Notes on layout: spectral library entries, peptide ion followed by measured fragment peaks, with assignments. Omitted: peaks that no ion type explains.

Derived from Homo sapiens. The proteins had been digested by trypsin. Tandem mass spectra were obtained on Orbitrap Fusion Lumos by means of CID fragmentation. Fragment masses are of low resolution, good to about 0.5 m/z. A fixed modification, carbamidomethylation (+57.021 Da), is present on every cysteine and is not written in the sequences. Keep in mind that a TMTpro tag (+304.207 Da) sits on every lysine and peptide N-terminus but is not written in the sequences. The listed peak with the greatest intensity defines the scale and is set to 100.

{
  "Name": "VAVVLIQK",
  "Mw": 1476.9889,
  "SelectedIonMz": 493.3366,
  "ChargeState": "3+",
  "msms": [[290.41, 9, "y2++"], [346.86, 10, "y3++"], [393.96, 22, "b5++"], [403.38, 4, "y4++"], [450.49, 100, "b6++"], [475.33, 15, "b2"], [487.42, 14, "precursor-H2O+++"], [514.45, 4, "b7++"], [579.53, 36, "y2"], [673.45, 4, "b4"], [786.49, 12, "b5"], [787.38, 4, "b5 isotope"], [899.67, 4, "b6"]]
}
Reliability: 99%

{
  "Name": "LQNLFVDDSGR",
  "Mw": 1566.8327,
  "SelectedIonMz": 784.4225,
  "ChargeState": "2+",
  "msms": [[319.30, 67, "y3"], [390.54, 9, "a1"], [417.27, 5, "y4-NH3"], [418.44, 25, "b1"], [434.31, 69, "y4"], [435.39, 9, "y4 isotope"], [529.61, 4, "b2-NH3"], [546.50, 15, "b2"], [549.13, 15, "y5"], [648.30, 12, "y6"], [660.49, 38, "b3"], [745.67, 9, "a4"], [773.44, 30, "b4"], [775.62, 77, "precursor-H2O++"], [795.35, 14, "y7"], [908.39, 12, "y8"], [909.22, 4, "y8 isotope"], [920.50, 23, "b5"], [921.52, 5, "b5 isotope"], [1019.67, 22, "b6"], [1022.62, 21, "y9"], [1133.66, 14, "y10-NH3"], [1134.64, 66, "b7"], [1135.73, 10, "b7 isotope"], [1150.51, 31, "y10"], [1151.39, 5, "y10 isotope"], [1232.76, 5, "b8-NH3"], [1249.87, 100, "b8"], [1336.80, 6, "b9"], [1337.77, 4, "b9 isotope"], [1393.66, 5, "b10"]]
}
Reliability: 99%